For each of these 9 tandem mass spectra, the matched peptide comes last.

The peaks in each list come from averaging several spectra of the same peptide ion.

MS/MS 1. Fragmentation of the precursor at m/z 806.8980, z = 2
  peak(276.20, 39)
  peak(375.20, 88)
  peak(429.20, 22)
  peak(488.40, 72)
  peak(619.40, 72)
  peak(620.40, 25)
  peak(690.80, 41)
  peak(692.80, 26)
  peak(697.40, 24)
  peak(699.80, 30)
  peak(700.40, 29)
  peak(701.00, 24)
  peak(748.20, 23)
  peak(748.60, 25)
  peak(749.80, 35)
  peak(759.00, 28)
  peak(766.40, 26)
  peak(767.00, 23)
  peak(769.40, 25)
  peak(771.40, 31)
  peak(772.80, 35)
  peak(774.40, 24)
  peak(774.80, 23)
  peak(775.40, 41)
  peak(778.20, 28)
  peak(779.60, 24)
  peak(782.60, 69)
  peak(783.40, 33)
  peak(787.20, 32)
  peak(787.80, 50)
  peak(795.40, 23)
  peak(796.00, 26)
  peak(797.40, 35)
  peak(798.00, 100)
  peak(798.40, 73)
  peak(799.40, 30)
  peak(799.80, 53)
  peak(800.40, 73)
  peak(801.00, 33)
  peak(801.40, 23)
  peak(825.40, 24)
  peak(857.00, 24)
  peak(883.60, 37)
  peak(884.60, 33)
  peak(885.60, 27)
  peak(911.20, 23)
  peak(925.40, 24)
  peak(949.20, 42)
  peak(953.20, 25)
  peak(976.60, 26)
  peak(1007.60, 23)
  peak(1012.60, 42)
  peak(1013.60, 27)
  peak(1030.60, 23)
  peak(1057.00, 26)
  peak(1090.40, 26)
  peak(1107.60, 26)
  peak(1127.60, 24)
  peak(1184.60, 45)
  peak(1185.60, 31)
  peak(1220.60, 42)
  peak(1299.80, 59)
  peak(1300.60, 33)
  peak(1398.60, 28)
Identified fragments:
276.20  y2
375.20  y3
488.40  y4
619.40  y5
782.60  y6
883.60  y7
1012.60  y8
1127.60  y9
1184.60  y10
1299.80  y11
1398.60  y12
429.20  b4
1107.60  b10-H2O
1220.60  b11-H2O
798.00  prec-H2O²⁺
620.40  y5 iso1
783.40  y6 iso1
1013.60  y8 iso1
1185.60  y10 iso1
Call: LTVDGDETYMIVTR, 0.99
Molecular formula: C69H113N17O25S

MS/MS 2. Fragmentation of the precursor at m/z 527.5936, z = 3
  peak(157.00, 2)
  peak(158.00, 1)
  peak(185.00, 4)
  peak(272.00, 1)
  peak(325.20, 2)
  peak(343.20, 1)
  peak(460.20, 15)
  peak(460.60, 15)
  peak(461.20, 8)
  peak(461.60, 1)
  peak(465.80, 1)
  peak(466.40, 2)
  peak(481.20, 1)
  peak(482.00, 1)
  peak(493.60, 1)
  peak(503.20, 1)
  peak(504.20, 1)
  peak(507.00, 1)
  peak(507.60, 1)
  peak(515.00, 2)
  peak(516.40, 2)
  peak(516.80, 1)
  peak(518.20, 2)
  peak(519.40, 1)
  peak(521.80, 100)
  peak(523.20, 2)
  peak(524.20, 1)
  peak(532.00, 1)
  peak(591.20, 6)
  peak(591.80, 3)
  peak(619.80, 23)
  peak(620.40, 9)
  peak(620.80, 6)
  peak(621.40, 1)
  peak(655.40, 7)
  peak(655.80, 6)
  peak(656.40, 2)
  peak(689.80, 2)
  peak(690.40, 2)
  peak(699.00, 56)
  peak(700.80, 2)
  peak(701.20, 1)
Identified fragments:
619.80  y11²⁺
655.40  y12²⁺
699.00  y13²⁺
466.40  y13³⁺
620.40  b7
521.80  prec-H2O³⁺
Call: ALSAGGYDVEKNNSR, 0.90
Molecular formula: C65H105N21O25

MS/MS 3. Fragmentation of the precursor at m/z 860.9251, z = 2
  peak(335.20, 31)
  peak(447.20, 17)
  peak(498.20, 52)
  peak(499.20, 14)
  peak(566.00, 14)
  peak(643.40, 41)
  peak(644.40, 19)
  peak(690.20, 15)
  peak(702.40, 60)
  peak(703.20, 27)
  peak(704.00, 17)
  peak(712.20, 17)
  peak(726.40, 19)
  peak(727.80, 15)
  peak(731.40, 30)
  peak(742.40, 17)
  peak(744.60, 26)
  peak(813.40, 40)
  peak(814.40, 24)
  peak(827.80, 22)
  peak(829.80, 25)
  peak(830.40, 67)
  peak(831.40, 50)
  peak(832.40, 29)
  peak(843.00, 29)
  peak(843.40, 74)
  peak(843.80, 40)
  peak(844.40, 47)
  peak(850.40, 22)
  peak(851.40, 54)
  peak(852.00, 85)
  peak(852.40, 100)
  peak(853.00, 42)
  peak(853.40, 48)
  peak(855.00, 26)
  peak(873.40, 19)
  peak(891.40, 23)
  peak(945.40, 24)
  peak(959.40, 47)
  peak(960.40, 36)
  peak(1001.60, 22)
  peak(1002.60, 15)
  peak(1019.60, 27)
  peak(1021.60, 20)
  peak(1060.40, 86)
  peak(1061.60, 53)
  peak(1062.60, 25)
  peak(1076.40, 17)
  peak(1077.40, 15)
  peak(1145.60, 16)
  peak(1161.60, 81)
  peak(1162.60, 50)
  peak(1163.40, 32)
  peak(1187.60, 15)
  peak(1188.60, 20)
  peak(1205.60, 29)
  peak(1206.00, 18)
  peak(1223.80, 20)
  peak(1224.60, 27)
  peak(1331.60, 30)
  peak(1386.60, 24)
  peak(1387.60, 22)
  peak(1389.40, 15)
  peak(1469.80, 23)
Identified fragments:
335.20  y3
498.20  y4
702.40  y6
830.40  y7
959.40  y8
1060.40  y9
1161.60  y10
1331.60  y12
447.20  b4
891.40  b8
1019.60  b9
1076.40  b10
1386.60  b12
643.40  b6-H2O
873.40  b8-H2O
1205.60  b11-H2O
852.00  prec-H2O²⁺
499.20  y4 iso1
644.40  b6-H2O iso1
960.40  y8 iso1
1061.60  y9 iso1
1162.60  y10 iso1
1387.60  b12 iso1
Call: IFEGLTTEQGFYTSK, 0.99
Molecular formula: C79H117N17O26

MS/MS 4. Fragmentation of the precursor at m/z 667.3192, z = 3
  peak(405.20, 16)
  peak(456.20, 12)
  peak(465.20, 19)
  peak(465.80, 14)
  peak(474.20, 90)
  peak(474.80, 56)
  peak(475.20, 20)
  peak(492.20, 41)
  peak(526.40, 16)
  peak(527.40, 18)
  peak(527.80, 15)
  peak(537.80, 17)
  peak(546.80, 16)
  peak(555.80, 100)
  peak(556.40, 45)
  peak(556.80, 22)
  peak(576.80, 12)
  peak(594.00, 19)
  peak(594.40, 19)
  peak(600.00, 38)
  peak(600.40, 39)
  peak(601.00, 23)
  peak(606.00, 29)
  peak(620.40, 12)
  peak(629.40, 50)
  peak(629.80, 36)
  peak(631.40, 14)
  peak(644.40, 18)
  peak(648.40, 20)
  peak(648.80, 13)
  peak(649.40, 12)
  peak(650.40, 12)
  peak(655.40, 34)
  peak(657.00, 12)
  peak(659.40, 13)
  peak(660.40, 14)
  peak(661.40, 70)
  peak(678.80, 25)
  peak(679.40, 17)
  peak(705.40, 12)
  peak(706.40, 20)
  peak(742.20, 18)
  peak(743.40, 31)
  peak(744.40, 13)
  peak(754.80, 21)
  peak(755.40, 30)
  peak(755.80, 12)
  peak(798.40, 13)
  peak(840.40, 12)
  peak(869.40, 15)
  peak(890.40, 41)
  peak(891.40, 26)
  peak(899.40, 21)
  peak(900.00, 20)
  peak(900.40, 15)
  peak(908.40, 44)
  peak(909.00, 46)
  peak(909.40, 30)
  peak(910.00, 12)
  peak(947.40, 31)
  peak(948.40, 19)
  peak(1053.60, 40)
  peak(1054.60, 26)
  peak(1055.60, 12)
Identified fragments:
405.20  y3
492.20  y4
648.40  y6
947.40  y9
474.20  y9²⁺
555.80  y10²⁺
629.40  y11²⁺
678.80  y12²⁺
908.40  y16²⁺
743.40  b7
890.40  b8
1053.60  b9
527.40  b9²⁺
705.40  b13²⁺
754.80  b14²⁺
798.40  b15²⁺
661.40  prec-H2O³⁺
744.40  b7 iso1
891.40  b8 iso1
948.40  y9 iso1
1054.60  b9 iso1
Call: AIPTC(cam)TVFYPSDGVSTER, 0.90
Molecular formula: C87H134N22O30S

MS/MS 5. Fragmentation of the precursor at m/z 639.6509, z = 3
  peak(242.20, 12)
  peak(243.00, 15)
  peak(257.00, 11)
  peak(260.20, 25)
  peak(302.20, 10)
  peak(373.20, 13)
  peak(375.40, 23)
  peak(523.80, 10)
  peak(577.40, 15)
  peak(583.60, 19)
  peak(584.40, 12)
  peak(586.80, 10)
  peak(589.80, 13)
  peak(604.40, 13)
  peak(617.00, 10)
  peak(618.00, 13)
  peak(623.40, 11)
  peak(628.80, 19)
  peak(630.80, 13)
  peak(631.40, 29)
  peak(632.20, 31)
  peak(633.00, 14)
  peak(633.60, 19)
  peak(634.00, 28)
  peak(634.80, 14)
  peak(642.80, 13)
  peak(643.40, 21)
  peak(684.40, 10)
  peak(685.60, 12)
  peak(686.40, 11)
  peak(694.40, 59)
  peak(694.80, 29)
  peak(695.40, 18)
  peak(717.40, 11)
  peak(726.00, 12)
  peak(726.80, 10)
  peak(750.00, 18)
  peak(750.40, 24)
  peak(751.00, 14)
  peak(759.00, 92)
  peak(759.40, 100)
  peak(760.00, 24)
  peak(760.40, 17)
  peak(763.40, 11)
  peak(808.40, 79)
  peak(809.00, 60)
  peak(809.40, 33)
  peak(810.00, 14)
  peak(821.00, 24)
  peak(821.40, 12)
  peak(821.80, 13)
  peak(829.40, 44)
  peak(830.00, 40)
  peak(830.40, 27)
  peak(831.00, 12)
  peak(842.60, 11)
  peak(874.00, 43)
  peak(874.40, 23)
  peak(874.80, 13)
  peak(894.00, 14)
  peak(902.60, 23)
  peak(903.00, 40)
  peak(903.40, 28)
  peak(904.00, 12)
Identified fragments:
260.20  y2
375.40  y3
842.60  y7
586.80  y10²⁺
694.40  y12²⁺
759.00  y13²⁺
808.40  y14²⁺
874.00  y15²⁺
902.60  y16²⁺
302.20  b3
631.40  b6
829.40  b15²⁺
634.00  prec-H2O³⁺
Call: IGMVETNSQDRPVDDIK, 0.99
Molecular formula: C79H133N23O30S

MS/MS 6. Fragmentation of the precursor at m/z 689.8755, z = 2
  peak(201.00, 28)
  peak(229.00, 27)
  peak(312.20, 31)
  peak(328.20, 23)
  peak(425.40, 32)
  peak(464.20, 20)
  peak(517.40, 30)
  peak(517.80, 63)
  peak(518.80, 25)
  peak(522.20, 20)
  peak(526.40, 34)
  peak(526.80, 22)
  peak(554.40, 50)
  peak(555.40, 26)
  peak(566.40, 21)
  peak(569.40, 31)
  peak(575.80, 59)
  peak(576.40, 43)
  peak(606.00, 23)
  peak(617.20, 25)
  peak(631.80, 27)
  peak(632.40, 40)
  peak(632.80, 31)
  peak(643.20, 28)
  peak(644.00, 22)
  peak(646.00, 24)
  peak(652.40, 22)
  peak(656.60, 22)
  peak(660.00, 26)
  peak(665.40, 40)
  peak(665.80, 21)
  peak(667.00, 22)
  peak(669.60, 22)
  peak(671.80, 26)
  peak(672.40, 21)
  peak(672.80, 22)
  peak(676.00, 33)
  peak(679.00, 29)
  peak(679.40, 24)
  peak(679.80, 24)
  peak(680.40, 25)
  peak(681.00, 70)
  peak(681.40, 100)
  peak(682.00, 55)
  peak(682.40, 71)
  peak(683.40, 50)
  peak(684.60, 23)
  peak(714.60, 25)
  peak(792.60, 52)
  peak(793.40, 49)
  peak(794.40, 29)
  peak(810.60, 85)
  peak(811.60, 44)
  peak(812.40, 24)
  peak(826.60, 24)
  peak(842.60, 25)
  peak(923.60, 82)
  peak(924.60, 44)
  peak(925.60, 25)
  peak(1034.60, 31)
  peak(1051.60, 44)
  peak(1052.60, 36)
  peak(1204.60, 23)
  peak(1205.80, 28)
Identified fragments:
312.20  y2
425.40  y3
554.40  y4
682.40  y5
810.60  y6
923.60  y7
1051.60  y8
526.40  y8²⁺
575.80  y9²⁺
632.40  y10²⁺
328.20  b3
569.40  b5
1204.60  b10
679.40  b6-H2O
680.40  b6-NH3
681.00  prec-H2O²⁺
811.60  y6 iso1
924.60  y7 iso1
1052.60  y8 iso1
Call: DLVQIQQELHR, 0.99
Molecular formula: C59H99N19O19

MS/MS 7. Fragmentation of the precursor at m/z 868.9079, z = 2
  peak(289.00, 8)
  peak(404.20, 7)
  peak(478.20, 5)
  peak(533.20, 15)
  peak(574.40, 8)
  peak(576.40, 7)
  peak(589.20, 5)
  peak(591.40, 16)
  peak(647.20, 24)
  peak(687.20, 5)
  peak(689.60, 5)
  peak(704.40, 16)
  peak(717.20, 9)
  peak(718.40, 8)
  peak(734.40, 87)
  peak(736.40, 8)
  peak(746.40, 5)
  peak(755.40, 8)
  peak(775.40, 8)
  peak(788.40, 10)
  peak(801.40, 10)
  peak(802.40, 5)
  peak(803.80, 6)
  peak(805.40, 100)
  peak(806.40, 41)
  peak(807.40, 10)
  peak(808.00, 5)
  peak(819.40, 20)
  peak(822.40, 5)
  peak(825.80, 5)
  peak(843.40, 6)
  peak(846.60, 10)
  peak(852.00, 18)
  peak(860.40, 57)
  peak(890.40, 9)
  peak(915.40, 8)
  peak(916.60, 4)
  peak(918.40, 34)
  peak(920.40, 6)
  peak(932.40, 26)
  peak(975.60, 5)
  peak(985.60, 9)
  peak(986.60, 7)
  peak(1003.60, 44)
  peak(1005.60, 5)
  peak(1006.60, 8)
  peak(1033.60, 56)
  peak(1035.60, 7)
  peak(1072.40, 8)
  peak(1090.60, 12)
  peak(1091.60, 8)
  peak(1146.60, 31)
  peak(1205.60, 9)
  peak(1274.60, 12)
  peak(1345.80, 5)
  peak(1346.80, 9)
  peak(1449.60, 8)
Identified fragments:
404.20  y3
533.20  y4
647.20  y5
734.40  y6
805.40  y7
918.40  y8
1033.60  y9
1146.60  y10
1274.60  y11
1345.80  y12
591.40  b5
704.40  b6
819.40  b7
932.40  b8
1003.60  b9
1090.60  b10
788.40  y7-NH3
801.40  b7-H2O
915.40  b8-NH3
985.60  b9-H2O
975.60  a9
860.40  prec-H2O²⁺
806.40  y7 iso1
916.60  b8-NH3 iso1
1091.60  b10 iso1
Call: IDYAQLDIASNEDNR, 0.99
Molecular formula: C72H113N21O29

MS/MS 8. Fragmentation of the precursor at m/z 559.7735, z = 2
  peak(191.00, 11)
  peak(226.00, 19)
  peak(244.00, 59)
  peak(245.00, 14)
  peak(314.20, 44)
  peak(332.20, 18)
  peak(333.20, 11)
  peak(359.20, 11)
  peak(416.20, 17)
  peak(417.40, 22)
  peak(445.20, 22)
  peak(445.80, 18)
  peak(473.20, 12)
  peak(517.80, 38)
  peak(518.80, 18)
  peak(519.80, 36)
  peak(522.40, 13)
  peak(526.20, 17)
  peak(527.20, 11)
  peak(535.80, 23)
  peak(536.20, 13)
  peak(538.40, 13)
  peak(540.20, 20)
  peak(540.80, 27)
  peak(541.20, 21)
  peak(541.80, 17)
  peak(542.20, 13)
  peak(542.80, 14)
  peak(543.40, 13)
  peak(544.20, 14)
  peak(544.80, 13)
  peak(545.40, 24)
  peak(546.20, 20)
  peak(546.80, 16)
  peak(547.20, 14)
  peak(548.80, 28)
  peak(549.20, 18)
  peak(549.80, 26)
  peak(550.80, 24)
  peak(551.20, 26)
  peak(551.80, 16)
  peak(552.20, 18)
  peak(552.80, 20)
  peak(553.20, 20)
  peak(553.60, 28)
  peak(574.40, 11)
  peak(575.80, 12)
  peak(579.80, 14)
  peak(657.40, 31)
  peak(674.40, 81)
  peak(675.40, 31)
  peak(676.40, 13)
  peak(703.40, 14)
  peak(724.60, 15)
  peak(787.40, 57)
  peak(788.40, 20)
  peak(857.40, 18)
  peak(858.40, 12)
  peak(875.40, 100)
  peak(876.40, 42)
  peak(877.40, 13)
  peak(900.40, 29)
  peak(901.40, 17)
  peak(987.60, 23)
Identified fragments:
244.00  y2
359.20  y3
416.20  y4
545.40  y5
674.40  y6
787.40  y7
900.40  y8
987.60  y9
332.20  b3
445.20  b4
574.40  b5
703.40  b6
875.40  b8
314.20  b3-H2O
857.40  b8-H2O
191.00  a2
675.40  y6 iso1
788.40  y7 iso1
858.40  b8-H2O iso1
876.40  b8 iso1
901.40  y8 iso1
Call: MSLIEEGDPK, 0.99
Molecular formula: C47H79N11O18S

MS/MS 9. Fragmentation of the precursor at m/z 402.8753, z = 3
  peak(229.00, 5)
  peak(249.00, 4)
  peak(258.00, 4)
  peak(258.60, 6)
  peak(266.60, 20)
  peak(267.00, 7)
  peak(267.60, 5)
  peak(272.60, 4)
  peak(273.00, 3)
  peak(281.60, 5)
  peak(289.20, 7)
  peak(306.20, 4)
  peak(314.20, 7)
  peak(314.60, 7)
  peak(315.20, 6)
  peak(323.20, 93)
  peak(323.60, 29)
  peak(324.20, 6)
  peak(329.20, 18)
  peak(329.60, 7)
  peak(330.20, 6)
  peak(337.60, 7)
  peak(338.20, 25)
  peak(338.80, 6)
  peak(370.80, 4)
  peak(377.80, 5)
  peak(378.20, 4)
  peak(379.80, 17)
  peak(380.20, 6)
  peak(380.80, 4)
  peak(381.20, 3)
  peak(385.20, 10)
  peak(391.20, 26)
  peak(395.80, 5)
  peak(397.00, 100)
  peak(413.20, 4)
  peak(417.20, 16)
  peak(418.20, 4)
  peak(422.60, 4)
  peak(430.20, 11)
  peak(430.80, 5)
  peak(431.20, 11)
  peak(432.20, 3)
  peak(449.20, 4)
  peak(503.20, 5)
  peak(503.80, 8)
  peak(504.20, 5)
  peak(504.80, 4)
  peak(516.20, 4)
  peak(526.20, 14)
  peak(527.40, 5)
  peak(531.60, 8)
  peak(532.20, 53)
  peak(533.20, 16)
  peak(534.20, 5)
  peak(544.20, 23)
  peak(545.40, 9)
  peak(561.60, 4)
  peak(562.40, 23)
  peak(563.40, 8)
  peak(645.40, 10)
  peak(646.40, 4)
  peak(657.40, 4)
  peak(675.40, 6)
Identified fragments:
289.20  y2
417.20  y3
532.20  y4
266.60  y4²⁺
645.40  y5
323.20  y5²⁺
379.80  y6²⁺
430.20  y7²⁺
449.20  b4
562.40  b5
675.40  b6
338.20  b6²⁺
544.20  b5-H2O
329.20  b6-H2O²⁺
397.00  prec-H2O³⁺
418.20  y3 iso1
533.20  y4 iso1
563.40  b5 iso1
646.40  y5 iso1
Call: EAFTIIDQNR, 0.99
Molecular formula: C52H83N15O18

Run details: The specimen is from Danio rerio. The fragmentation method was CID. Low-resolution MS/MS; allow 0.5 m/z on fragment masses.